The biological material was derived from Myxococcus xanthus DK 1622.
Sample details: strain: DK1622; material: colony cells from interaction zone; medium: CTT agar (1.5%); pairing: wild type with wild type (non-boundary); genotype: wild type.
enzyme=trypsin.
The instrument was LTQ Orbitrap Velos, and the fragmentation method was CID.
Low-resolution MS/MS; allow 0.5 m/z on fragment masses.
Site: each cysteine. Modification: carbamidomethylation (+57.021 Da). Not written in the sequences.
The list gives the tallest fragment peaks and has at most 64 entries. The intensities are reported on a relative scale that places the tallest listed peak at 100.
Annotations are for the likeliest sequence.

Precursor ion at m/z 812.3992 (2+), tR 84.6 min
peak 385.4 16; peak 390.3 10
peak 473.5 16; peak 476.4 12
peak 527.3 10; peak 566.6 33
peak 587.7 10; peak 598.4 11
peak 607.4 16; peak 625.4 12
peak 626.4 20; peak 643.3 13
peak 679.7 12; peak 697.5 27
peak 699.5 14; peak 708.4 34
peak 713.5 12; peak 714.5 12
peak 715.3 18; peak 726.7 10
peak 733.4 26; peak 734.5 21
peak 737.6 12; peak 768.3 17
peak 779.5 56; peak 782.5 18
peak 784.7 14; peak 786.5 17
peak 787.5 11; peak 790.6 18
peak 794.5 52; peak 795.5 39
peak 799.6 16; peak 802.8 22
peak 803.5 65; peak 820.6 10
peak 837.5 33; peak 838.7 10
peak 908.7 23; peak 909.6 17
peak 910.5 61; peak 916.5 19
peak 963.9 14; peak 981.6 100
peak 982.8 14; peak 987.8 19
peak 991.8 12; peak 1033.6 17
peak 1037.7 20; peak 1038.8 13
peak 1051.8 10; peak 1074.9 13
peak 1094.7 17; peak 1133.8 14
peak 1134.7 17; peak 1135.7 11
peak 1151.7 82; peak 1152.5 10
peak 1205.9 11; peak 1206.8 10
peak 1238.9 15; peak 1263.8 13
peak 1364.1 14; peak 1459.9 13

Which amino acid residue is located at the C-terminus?
It is lysine (K).

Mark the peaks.
476.4 y(4), 607.4 y(5), 708.4 y(6), 779.5 y(7), 910.5 y(8), 981.6 y(9), 1094.7 y(10), 1151.7 y(11), 643.3 b(7), 714.5 b(8), 916.5 b(10), 1134.7 y(11)-NH3, 625.4 b(7)-H2O, 626.4 b(7)-NH3, 803.5 p-H2O^2+, 1135.7 y(11)-NH3 isotope, 1152.5 y(11) isotope

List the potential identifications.
  MVNGAGLAMATMDTIK - 99%

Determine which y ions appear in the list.
y4, y5, y6, y7, y8, y9, y10 and y11.